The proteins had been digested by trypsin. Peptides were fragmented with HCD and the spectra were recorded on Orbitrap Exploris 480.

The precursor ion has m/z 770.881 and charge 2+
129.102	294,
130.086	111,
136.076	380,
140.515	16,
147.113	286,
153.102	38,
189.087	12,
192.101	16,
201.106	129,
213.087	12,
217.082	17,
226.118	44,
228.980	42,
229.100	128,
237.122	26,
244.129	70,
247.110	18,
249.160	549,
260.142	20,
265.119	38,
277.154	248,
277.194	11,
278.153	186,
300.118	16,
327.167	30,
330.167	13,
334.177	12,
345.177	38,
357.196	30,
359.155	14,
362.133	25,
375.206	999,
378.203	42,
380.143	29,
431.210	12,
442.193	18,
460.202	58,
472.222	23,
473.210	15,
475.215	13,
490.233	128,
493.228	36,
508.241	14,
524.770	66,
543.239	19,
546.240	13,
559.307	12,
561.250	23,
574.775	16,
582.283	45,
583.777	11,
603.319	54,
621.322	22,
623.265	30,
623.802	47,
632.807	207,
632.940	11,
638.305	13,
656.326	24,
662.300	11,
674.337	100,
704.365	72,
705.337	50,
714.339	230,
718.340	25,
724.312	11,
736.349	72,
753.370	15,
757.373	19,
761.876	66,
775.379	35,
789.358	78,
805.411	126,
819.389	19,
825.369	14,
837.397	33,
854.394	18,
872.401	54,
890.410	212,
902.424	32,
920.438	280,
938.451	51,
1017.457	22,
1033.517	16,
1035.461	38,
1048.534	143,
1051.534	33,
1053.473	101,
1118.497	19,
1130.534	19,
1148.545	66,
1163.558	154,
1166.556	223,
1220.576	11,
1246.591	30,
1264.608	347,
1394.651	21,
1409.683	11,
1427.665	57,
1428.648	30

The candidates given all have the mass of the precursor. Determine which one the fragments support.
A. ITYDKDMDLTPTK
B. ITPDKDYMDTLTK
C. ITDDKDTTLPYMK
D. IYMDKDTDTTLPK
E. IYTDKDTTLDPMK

Candidate E. Ion types: b and y; matched: 14 for A, 4 for B, 8 for C, 7 for D and 27 for E.

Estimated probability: 0.99
Peaks accounted for: y3 = 375.206, a2 = 249.160, Y immonium = 136.076, y11 = 1264.608, y1-H2O = 129.102, y1 = 147.113, y8 = 920.438, b2 = 277.154, y12^2+ = 714.339, b10 = 1166.556, y11^2+ = 632.807, y2 = 278.153, y10 = 1163.558, y9 = 1048.534, PM-CO internal = 201.106, PM internal = 229.100, y4 = 490.233, y7 = 805.411, y1-NH3 = 130.086, y6 = 704.365, b6 = 736.349, DK internal = 244.129, b10-H2O = 1148.545, y9^2+ = 524.770, precursor-H2O^2+ = 761.876, TDKD internal = 460.202, y12 = 1427.665, y5 = 603.319, b8 = 938.451, y12-H2O^2+ = 705.337, y10^2+ = 582.283, b3 = 378.203, YT internal = 265.119, TDK internal = 345.177, b4 = 493.228, b9 = 1051.534, b7 = 837.397, y8-H2O = 902.424, TDK-H2O internal = 327.167, y3-H2O = 357.196, b11-NH3 = 1246.591, YTD internal = 380.143, YT-CO internal = 237.122, YTD-H2O internal = 362.133, b6-H2O = 718.340, y4-H2O = 472.222, b5 = 621.322, b12 = 1394.651, y2-H2O = 260.142, b7-H2O = 819.389, YT-H2O internal = 247.110, TD internal = 217.082, b9-H2O = 1033.517, b10-H2O^2+ = 574.775, y4-NH3 = 473.210, DKD internal = 359.155, YTDK internal = 508.241, b4-H2O = 475.215, TLD internal = 330.167, TD-CO internal = 189.087, DP internal = 213.087, DTTL internal = 431.210, b10^2+ = 583.777